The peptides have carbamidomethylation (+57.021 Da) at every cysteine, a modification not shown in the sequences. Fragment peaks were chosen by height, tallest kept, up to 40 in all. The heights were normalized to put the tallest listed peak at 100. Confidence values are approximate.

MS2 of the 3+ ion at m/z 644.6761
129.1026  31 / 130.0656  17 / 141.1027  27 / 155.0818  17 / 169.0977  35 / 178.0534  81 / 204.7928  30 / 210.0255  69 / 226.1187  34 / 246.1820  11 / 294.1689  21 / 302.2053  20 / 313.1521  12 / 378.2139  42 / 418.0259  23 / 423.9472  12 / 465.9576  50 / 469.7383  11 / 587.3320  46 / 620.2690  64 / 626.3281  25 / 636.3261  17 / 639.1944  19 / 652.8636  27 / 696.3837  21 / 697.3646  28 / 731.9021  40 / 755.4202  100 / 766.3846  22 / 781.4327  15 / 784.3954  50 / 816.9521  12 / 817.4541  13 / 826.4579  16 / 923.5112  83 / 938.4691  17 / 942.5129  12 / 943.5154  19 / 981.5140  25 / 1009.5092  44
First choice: RSPDAVASPGAPAPAPAPFR - 90%
Mass error: +2.7 ppm
Matched intensity: 52%
Cleavages seen: 8 of 19
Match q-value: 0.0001
Protein's organism: Homo sapiens
Residues whose order the peaks leave open: R1-V6, P9-G10, P14-A15, P16-R20
Matched peaks:
129.1026  31 = unknown / 130.0656  17 = unknown / 141.1027  27 = internal AP-CO / 155.0818  17 = internal PG / 169.0977  35 = internal AP / 178.0534  81 = unknown / 204.7928  30 = unknown / 210.0255  69 = unknown / 226.1187  34 = internal PGA / 246.1820  11 = unknown / 294.1689  21 = y5++ / 302.2053  20 = unknown / 313.1521  12 = internal ASPG / 378.2139  42 = y7++ / 418.0259  23 = unknown / 423.9472  12 = unknown / 465.9576  50 = unknown / 469.7383  11 = b10++ / 587.3320  46 = y5 / 620.2690  64 = unknown / 626.3281  25 = b6 / 636.3261  17 = unknown / 639.1944  19 = unknown / 652.8636  27 = unknown / 696.3837  21 = unknown / 697.3646  28 = b7 / 731.9021  40 = unknown / 755.4202  100 = y7 / 766.3846  22 = b8-H2O / 781.4327  15 = unknown / 784.3954  50 = b8 / 816.9521  12 = unknown / 817.4541  13 = unknown / 826.4579  16 = y8 / 923.5112  83 = y9 / 938.4691  17 = b10 / 942.5129  12 = unknown / 943.5154  19 = unknown / 981.5140  25 = a11 / 1009.5092  44 = b11

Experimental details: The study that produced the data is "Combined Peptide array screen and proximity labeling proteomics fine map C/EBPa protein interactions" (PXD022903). This one is from Homo sapiens. Recorded for this sample: strain: NB4; material: cells; extract: neutravidin pulldown of biotinylated proteins; method: BioID, label-free DDA, Q Exactive HF-X. The enzyme used for digestion was trypsin. Fragmentation used: HCD.